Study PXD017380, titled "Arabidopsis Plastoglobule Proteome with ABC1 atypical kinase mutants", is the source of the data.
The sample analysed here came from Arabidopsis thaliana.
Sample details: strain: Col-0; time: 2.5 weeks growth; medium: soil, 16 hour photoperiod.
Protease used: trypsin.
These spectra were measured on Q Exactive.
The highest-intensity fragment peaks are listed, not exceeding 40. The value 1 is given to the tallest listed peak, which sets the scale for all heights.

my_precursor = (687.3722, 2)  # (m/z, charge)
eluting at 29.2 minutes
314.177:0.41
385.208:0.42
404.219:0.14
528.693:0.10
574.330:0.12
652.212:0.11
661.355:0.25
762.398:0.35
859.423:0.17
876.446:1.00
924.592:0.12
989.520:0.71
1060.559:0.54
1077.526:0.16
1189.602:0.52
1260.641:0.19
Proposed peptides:
1. IAEALNTSGLQEK: secure, 99%
Formula: C58H100N16O22
Calculated monoisotopic mass: 1372.7198 Da
Neutral mass: 1372.730 Da
Stretches of unproven order: G9-L10, Q11-K13
Peak labels:
y8: 876.446
y9: 989.520
y10: 1060.559
y11: 1189.602
b4: 385.208
b3: 314.177
y7: 762.398
y6: 661.355
y12: 1260.641
y8-NH3: 859.423
y3: 404.219
y5: 574.330